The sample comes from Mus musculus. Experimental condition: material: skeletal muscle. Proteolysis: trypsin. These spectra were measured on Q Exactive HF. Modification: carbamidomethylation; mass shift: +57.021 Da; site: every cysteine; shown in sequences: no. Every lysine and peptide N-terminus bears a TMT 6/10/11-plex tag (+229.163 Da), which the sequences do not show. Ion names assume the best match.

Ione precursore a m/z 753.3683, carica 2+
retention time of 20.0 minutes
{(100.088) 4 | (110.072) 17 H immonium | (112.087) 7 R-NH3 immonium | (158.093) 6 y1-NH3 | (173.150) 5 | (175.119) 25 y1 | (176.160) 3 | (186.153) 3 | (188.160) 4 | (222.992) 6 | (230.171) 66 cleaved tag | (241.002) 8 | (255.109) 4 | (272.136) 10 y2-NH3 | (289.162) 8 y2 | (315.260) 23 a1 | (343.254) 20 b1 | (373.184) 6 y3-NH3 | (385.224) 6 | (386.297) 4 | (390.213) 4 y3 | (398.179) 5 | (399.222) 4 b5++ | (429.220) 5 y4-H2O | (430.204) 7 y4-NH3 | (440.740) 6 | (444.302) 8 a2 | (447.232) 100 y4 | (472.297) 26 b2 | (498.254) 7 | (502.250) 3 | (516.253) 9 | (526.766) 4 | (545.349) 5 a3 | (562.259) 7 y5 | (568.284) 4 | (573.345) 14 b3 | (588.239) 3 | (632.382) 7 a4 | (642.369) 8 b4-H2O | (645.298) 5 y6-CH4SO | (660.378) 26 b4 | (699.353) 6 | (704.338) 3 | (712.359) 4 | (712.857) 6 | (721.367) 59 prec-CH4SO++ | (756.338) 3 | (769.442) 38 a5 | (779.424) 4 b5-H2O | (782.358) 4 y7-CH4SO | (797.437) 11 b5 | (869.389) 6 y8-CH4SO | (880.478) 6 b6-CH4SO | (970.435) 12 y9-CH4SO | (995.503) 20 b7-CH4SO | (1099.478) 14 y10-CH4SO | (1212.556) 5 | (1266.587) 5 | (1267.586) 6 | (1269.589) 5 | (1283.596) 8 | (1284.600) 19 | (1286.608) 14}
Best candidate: IETSHM(ox)DGTNR 0.99
Molecular formula: C57[13C]4H101N18[15N]O23S
Monoisotopic mass: 1504.7143 Da
From protein: Nidogen-1 (Nid1, P10493)
Neutral mass: 1504.722 Da